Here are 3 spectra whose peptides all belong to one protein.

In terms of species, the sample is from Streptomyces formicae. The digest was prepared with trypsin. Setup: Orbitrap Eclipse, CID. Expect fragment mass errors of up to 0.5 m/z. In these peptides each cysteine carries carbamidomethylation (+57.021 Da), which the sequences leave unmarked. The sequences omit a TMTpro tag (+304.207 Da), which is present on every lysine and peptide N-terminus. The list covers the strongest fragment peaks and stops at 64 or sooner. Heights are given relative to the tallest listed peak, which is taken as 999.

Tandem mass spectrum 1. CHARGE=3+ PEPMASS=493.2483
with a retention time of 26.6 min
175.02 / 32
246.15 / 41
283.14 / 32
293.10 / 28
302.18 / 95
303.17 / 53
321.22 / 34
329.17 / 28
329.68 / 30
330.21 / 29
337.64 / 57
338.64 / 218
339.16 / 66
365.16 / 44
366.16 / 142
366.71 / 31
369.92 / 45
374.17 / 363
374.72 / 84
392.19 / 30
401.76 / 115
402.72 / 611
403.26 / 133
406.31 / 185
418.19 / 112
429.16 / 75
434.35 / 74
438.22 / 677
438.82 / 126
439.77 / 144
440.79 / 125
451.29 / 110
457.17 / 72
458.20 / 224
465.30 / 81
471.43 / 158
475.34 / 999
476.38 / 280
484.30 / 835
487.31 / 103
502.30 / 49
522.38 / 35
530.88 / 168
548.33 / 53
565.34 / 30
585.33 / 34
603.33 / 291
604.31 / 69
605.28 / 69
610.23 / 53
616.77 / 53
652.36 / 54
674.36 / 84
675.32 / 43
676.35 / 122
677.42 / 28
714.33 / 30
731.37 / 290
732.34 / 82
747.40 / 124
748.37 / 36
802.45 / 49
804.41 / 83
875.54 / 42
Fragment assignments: {"246.15": "y2", "418.19": "y4", "475.34": "y5", "603.33": "y6", "302.18": "y6++", "674.36": "y7", "337.64": "y7++", "731.37": "y8", "366.16": "y8++", "802.45": "y9", "401.76": "y9++", "548.33": "b3", "676.35": "b4", "747.40": "b5", "374.17": "b5++", "804.41": "b6", "402.72": "b6++", "875.54": "b7", "438.22": "b7++", "502.30": "b8++", "530.88": "b9++", "616.77": "b11++", "652.36": "b12++", "458.20": "y5-NH3", "585.33": "y6-H2O", "714.33": "y8-NH3", "487.31": "p-H2O+++", "476.38": "y5 iso1", "604.31": "y6 iso1", "675.32": "y7 iso1", "677.42": "b4 iso1", "732.34": "y8 iso1", "748.37": "b5 iso1"}
Peptide call: GADQAGAQGDGAR
Match confidence: 99%
Competing matches: none found

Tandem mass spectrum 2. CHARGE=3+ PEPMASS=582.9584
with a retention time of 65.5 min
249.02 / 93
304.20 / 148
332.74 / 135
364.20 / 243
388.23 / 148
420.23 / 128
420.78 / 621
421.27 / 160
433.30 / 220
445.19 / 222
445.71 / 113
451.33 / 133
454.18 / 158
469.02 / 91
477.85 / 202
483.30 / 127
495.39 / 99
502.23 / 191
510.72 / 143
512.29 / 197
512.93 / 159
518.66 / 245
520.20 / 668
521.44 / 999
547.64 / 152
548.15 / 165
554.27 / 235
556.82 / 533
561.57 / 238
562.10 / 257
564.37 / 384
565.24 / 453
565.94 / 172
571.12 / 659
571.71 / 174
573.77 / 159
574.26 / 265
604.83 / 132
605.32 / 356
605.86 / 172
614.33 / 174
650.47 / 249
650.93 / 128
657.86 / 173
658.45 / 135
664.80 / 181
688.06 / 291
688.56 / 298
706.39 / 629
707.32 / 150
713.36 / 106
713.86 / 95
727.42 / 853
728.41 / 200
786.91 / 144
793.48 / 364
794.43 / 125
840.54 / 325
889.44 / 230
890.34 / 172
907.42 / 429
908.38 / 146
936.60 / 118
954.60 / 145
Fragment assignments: {"304.20": "y2", "433.30": "y3", "520.20": "y4", "706.39": "y5", "793.48": "y6", "907.42": "y7", "454.18": "y7++", "510.72": "y8++", "564.37": "b3", "727.42": "b4", "840.54": "b5", "954.60": "b6", "477.85": "b6++", "521.44": "b7++", "614.33": "b8++", "657.86": "b9++", "786.91": "b11++", "936.60": "b6-H2O", "605.32": "b8-H2O++", "707.32": "y5 iso1", "728.41": "b4 iso1", "794.43": "y6 iso1", "908.38": "y7 iso1"}
Peptide call: STAYLNSWSEER
Match confidence: 99%
Competing matches: none found

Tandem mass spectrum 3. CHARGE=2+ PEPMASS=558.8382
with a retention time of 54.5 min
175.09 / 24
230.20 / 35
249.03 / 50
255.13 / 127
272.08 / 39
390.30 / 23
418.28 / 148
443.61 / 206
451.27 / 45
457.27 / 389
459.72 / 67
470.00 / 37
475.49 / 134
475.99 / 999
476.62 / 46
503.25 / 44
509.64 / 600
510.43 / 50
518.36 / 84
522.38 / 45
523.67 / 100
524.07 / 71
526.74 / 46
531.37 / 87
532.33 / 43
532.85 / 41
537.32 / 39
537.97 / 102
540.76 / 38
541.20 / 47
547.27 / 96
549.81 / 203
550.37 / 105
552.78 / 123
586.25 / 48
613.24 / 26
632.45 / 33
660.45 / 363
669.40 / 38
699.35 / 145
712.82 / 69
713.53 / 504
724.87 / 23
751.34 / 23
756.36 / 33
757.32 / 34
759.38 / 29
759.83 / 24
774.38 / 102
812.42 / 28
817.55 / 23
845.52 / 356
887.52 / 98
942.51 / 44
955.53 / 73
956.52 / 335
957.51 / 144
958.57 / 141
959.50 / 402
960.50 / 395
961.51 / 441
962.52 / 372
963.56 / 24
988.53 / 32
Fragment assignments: {"175.09": "y1", "272.08": "y2", "457.27": "y4", "586.25": "y5", "699.35": "y6", "418.28": "b1", "531.37": "b2", "660.45": "b3", "774.38": "b4", "845.52": "b5", "942.51": "b6", "255.13": "y2-NH3", "756.36": "b4-H2O", "390.30": "a1", "632.45": "a3", "817.55": "a5", "549.81": "p-H2O++"}
Peptide call: LIENAPR
Match confidence: 99%
Competing matches: none found

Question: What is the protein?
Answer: Uncharacterized protein (KY5_5994, A0A291QHD9).

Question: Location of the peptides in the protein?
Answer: GADQAGAQGDGAR (16-28), LIENAPR (103-109), STAYLNSWSEER (199-210).

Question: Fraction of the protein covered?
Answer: The covered part amounts to 32 of 310 residues (10%).